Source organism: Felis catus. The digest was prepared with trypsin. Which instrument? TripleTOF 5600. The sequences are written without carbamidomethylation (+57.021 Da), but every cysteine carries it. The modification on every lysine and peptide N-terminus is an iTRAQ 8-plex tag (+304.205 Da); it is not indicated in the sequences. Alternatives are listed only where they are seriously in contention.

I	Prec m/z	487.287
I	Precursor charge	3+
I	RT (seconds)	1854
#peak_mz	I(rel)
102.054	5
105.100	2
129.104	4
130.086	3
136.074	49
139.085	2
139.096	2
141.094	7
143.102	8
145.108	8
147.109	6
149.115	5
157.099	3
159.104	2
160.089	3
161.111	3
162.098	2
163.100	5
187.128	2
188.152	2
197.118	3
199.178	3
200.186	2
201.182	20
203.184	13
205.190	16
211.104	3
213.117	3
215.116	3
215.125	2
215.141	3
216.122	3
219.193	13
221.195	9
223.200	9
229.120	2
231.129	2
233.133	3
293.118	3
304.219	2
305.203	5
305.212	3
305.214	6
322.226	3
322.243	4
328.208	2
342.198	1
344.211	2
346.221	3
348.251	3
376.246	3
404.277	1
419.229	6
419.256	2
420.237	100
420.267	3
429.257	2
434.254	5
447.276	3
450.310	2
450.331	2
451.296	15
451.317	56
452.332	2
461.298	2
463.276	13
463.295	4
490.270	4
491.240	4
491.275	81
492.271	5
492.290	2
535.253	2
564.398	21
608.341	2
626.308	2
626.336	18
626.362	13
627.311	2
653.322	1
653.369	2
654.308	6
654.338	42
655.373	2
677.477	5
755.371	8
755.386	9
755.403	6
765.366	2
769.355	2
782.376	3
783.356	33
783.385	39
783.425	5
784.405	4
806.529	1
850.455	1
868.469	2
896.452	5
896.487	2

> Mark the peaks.
102.054 E immonium | 136.074 Y immonium | 305.212 whole tag | 420.237 b1 | 451.317 y1 | 463.276 a2 | 491.275 b2 | 564.398 y2 | 626.336 a3 | 654.338 b3 | 677.477 y3 | 755.386 a4 | 765.366 b4-H2O | 783.385 b4 | 806.529 y4 | 868.469 a5 | 896.452 b5

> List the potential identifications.
DAYELLK [0.99]